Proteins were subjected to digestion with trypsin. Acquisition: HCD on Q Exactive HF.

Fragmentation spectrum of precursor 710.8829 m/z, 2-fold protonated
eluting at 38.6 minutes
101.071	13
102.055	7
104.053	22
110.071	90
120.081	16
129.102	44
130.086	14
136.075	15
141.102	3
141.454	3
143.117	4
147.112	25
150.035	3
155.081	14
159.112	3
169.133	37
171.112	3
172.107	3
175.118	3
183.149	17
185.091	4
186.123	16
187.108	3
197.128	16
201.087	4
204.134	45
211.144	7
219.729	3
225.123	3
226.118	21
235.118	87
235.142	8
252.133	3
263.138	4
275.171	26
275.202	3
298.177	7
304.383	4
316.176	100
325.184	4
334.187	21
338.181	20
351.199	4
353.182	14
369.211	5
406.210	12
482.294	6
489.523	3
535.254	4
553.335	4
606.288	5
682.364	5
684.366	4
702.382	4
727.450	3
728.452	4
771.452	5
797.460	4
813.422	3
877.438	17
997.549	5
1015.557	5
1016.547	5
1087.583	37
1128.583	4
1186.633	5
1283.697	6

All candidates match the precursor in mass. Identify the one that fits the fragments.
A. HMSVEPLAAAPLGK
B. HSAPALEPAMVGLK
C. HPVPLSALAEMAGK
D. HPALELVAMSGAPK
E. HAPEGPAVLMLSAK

C, namely HPVPLSALAEMAGK. The b and y ions that match come to 3 for A, 2 for B, 14 for C, 4 for D and 2 for E.

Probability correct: 98%
What each peak is:
* 316.18 = b3-H2O
* 110.07 = imm. H
* 235.12 = b2
* 204.13 = y2
* 129.10 = y1-H2O
* 169.13 = internal-PV-CO
* 1087.58 = y11
* 275.17 = y3
* 147.11 = y1
* 104.05 = imm. M
* 334.19 = b3
* 183.15 = internal-PL-CO
* 877.44 = y9
* 186.12 = y2-H2O
* 197.13 = internal-PV
* 130.09 = y1-NH3
* 406.21 = y4
* 211.14 = internal-PL
* 102.06 = imm. E
* 298.18 = internal-PLS
* 482.29 = internal-PLSAL
* 1283.70 = y13
* 606.29 = y6
* 369.21 = internal-PLSA
* 997.55 = b10-H2O
* 1186.63 = y12
* 1015.56 = b10
* 702.38 = b7
* 553.34 = internal-PLSALA
* 201.09 = internal-AE
* 1128.58 = b11-H2O
* 797.46 = b8-H2O
* 535.25 = y5
* 187.11 = y2-NH3